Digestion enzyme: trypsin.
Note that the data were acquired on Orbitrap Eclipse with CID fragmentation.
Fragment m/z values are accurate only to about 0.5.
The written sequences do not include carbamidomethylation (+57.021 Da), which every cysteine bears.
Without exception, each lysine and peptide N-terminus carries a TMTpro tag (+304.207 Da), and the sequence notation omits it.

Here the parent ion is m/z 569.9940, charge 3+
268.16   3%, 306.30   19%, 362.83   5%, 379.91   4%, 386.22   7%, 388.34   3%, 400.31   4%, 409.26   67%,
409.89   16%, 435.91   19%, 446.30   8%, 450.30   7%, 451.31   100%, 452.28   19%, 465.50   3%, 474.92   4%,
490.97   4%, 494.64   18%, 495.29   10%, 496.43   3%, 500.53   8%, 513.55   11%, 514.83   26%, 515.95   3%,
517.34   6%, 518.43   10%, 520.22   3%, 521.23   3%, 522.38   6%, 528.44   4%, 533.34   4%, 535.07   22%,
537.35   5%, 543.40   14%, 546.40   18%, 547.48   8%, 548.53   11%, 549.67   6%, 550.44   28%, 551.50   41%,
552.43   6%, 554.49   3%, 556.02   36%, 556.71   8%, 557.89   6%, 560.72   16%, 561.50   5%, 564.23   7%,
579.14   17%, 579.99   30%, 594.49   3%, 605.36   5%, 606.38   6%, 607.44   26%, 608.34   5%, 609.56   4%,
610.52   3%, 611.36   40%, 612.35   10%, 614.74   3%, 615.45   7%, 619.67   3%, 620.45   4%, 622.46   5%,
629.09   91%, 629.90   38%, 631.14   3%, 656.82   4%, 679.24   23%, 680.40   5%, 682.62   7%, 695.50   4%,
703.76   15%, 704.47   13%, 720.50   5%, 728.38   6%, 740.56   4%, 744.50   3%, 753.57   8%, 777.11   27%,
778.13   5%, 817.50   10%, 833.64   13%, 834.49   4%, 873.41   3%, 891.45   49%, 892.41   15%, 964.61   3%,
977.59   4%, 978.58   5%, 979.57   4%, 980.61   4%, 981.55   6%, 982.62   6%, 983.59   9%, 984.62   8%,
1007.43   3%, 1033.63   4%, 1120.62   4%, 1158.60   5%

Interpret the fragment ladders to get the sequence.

Precursor at m/z 569.9940 and 3+, hence neutral mass 1706.960 Da.

y series, reading in from the C-terminus, initial value water plus a proton (19.018):
y1 451.31: +432.29 = K(+304.21)
y2 550.44: +99.13 = V
y3 607.44: +57.00 = G
y4 720.50: +113.06 = L/I
y5 817.50: +97.00 = P
Remainder from the last y ion to MH+: 890.47 = unidentified residues

Reading the b ions from the N-terminus, with a proton (1.007) as the start:
b? 728.38: +727.37 = unidentified residues
b? 891.45: +163.07 = Y
b? 1158.60: +267.15 = unidentified residues
The last b ion falls 531.36 short of MH+ minus water, which corresponds to a gap that could be K(+304.21) + V

Result: (727.37 Da)YPLGVK, incomplete where a mass is shown. L stands for leucine or isoleucine, which have the same mass.

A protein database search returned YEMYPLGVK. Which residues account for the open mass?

The gap of 727.37 is (+304.21)-YEM, calculated 727.354.
Whole peptide: calculated 1706.956 Da, measured 1706.960.

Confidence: 0.99
Marked peaks: 451.31 [y1], 550.44 [y2], 607.44 [y3], 720.50 [y4], 817.50 [y5], 409.26 [y5^2+], 490.97 [y6^2+], 556.02 [y7^2+], 728.38 [b3], 891.45 [b4], 494.64 [b5^2+], 551.50 [b6^2+], 1158.60 [b7], 579.99 [b7^2+], 629.09 [b8^2+], 452.28 [y1 iso1], 608.34 [y3 iso1], 892.41 [b4 iso1]